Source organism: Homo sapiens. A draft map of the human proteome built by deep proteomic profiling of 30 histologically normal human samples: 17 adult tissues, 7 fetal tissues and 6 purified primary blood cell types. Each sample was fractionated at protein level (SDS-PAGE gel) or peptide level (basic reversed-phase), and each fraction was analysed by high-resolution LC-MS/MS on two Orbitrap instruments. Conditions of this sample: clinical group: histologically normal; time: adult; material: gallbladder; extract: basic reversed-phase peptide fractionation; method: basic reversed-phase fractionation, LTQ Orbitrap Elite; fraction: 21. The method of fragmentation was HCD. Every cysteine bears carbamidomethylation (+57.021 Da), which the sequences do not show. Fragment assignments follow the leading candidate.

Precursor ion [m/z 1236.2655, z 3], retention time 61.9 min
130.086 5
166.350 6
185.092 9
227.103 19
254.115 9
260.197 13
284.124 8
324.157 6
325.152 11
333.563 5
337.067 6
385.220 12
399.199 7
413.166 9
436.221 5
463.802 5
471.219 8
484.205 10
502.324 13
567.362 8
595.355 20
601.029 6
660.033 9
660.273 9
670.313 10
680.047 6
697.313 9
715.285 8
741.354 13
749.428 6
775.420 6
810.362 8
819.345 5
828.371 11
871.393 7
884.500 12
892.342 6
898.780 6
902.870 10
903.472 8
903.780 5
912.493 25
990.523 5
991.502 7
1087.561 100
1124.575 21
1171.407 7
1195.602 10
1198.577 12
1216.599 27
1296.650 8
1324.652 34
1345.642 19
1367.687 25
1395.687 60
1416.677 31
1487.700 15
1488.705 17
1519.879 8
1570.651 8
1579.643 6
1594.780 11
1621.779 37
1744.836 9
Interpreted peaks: 260.197 = y2 | 502.324 = y4 | 775.420 = y7 | 903.472 = y9 | 990.523 = y10 | 1087.561 = y11 | 1216.599 = y12 | 1345.642 = y13 | 1416.677 = y14 | 1487.700 = y15 | 385.220 = b3 | 595.355 = b5 | 749.428 = b7 | 912.493 = b8 | 1124.575 = b10 | 1195.602 = b11 | 1324.652 = b12 | 1395.687 = b13 | 1621.779 = b15 | 130.086 = y1-NH3 | 1198.577 = y12-H2O | 567.362 = a5 | 884.500 = a8 | 1296.650 = a12 | 1367.687 = a13 | 185.092 = internal PS | 227.103 = internal PE | 284.124 = internal PDA | 324.157 = internal PEP | 413.166 = internal PDAE | 471.219 = internal PSSAGA | 484.205 = internal PDAEA | 1488.705 = y15 13C
Shortlist: {"VERPLPGYPDAEAPEPSSAGAQAAEEPSGAGSEELIK": 0.99}
Calculated mass: 3705.7646 Da
Error: +2.7 ppm
Explained intensity: 72%
Bond coverage: 19 of 36
Taxon: Homo sapiens
Residues whose order the peaks leave open: V1-R3, P4-L5, P6-G7, P9-D10, P14-E15, P16-Q22, G29-A30, G31-E33, E34-L35, I36-K37